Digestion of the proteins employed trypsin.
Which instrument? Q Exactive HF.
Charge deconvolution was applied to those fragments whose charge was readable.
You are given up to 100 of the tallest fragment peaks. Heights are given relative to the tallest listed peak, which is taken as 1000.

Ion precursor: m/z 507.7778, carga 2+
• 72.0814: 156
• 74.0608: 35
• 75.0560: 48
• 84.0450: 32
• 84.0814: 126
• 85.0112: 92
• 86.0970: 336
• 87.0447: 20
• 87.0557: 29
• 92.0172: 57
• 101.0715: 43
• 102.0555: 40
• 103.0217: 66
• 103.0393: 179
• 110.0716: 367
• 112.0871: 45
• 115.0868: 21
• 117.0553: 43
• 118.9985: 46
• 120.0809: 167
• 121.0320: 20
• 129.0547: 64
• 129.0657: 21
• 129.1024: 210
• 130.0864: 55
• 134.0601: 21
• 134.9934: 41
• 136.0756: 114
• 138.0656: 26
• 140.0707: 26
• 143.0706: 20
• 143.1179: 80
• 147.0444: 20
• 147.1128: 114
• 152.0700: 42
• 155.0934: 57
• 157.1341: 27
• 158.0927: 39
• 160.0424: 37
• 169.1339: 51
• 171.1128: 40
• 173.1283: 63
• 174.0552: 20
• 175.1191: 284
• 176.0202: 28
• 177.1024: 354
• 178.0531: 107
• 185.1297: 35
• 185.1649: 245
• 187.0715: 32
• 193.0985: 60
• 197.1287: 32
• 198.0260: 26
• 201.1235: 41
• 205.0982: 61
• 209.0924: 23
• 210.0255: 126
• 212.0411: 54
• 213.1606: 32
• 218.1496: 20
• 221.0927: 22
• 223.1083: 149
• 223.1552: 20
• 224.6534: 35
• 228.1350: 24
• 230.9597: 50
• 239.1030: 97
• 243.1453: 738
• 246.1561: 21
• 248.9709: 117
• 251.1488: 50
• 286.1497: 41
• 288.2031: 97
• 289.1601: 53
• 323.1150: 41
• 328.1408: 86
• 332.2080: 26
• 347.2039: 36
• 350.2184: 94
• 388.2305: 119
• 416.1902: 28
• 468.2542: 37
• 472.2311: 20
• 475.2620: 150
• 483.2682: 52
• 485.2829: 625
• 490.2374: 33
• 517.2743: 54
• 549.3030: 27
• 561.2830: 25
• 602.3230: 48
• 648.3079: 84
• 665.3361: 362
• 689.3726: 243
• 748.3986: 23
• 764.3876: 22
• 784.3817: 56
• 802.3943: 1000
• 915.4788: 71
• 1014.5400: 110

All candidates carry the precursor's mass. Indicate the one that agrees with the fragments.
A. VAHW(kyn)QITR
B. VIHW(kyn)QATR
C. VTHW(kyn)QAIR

B
The b and y ions that match come to 3 for A, 8 for B and 4 for C.

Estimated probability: 90%
What each peak is:
175.1191 y1
347.2039 y3
475.2620 y4
665.3361 y5
802.3943 y6
915.4788 y7
213.1606 b2
350.2184 b3
158.0927 y1-NH3
648.3079 y5-NH3
784.3817 y6-H2O
332.2080 b3-H2O
185.1649 a2
72.0814 imm V
74.0608 imm T
84.0450 imm Q-NH3
86.0970 imm L/I
101.0715 imm Q
110.0716 imm H
112.0871 imm R-NH3